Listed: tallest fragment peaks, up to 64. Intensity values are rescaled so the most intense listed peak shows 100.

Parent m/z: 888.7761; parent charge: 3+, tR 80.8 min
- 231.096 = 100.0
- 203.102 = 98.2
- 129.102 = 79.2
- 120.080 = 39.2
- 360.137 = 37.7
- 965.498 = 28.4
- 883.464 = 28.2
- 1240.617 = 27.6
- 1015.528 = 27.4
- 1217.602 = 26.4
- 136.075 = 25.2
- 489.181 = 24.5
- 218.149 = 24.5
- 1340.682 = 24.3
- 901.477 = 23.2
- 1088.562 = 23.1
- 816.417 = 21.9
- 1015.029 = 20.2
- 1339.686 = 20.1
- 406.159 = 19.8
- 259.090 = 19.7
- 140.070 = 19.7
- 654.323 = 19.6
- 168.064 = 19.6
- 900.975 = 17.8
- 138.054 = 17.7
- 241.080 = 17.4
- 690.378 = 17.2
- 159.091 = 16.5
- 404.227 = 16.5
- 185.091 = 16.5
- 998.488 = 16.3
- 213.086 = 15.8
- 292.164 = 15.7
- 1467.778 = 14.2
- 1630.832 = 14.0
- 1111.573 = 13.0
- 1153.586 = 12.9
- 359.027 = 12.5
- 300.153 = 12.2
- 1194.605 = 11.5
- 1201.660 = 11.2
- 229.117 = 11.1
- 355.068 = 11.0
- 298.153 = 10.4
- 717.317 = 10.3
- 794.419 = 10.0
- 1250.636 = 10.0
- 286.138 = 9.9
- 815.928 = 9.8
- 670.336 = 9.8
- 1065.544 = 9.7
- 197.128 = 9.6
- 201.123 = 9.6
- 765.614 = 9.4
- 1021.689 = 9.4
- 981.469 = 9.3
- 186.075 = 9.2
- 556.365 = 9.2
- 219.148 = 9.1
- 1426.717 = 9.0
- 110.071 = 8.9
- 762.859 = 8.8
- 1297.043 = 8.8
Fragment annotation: Imm-F (120.080) | Imm-Y (136.075) | Imm-W (159.091) | y2-NH3 (201.123) | a2 (203.102) | b2-H2O (213.086) | y2 (218.149) | internal-VE (229.117) | b2 (231.096) | internal-EE-H2O (241.080) | internal-EE (259.090) | internal-VEG (286.138) | internal-YK (292.164) | internal-EGI (300.153) | b3 (360.137) | y3 (404.227) | internal-EEF (406.159) | b4 (489.181) | y5 (654.323) | y11 2+ (670.336) | y13 2+ (815.928) | y7 (883.464) | y15 2+ (900.975) | y15 2+ isotope (901.477) | y16 2+ (965.498) | y8-NH3 (981.469) | y8 (998.488) | y17 2+ (1015.029) | y17 2+ isotope (1015.528) | y18 2+ (1088.562) | y9 (1111.573) | y20 2+ (1217.602) | y10 (1240.617) | y11 (1339.686) | y11 isotope (1340.682) | y12 (1467.778) | y13 (1630.832)
Candidate: TEEEFVEGIYKVEIDTKSYWKA (99%)
Formula: C123H182N26O40; Theoretical neutral mass: 2663.3007 Da; Intensity explained: 69%; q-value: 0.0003; Protein: Transthyretin (TTR, P02766); Residues: 80-101; Observed mass: 2663.306 Da

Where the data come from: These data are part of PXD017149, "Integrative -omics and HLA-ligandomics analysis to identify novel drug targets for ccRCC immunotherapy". Origin (species): Homo sapiens. Conditions of this sample: material: tumor tissue; clinical group: clear cell renal cell carcinoma; extract: HLA class II peptides (Tü39 and L243 immunoprecipitation). Enzyme: none (no digestion step). How were the spectra acquired? On LTQ Orbitrap, using HCD.